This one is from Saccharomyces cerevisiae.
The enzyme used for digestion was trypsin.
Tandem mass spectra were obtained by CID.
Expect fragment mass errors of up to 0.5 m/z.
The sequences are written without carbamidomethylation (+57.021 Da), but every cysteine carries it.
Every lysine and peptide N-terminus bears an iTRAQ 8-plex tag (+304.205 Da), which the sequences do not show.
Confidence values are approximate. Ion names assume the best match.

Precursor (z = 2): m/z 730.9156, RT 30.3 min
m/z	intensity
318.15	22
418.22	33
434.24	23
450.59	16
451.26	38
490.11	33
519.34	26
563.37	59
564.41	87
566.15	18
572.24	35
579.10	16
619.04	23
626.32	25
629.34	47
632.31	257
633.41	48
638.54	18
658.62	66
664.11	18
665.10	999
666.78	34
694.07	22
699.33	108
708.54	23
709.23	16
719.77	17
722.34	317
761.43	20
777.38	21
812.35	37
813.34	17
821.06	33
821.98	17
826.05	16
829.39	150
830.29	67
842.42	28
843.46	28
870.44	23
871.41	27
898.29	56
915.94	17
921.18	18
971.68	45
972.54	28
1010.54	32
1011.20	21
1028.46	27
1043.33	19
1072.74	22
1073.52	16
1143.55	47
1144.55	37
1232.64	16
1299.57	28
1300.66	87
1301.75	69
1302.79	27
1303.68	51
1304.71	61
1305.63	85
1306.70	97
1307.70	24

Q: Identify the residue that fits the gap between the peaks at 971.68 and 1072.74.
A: Here the gap is 101.06, a match for threonine (T) with its residue mass of 101.05.

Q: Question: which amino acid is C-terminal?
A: Asparagine (N)

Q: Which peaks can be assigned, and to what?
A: 318.15 [y3], 418.22 [b1], 490.11 [y5], 519.34 [b2], 632.31 [b3], 633.41 [b3 isotope], 722.34 [precursor-H2O++], 812.35 [y8-NH3], 813.34 [y8-NH3 isotope], 829.39 [y8], 830.29 [y8 isotope], 842.42 [b5], 971.68 [b6], 972.54 [b6 isotope], 1072.74 [b7], 1143.55 [b8], 1144.55 [b8 isotope], 1300.66 [a10]

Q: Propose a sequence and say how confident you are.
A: ITIPIETANAN
Confidence: 99%

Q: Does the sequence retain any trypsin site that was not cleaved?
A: Count: 0.

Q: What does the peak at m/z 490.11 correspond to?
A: m/z 490.11 is labelled y5, which refers to the last 5 residues (TANAN), charge 1+.

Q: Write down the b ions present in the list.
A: b1, b2, b3, b5, b6, b7 and b8.